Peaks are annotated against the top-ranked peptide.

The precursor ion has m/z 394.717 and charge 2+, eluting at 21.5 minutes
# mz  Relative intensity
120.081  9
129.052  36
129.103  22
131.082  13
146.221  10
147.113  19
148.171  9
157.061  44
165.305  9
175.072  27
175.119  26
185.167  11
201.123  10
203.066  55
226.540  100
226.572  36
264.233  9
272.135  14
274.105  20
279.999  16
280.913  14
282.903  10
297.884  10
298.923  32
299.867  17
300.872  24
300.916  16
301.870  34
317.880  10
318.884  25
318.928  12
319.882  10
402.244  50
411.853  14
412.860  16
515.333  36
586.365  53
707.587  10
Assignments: 175.12 -> y1 +R; 402.24 -> y3 +LN; 515.33 -> y4 +L; 586.37 -> y5 +A; 203.07 -> b2 +SD; 274.11 -> b3 +A; 272.14 -> y2-NH3; 175.07 -> a2
Suggested sequence: SDALLNR (confidence 90%)
Mods: none
Calculated monoisotopic mass: 787.4188 Da
Backbone bonds with an ion: 4 of 6

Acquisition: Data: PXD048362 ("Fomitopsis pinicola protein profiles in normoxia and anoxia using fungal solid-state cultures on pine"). Origin (species): Fomitopsis pinicola. Digest: trypsin. Note that the instrument was Orbitrap Exploris 480.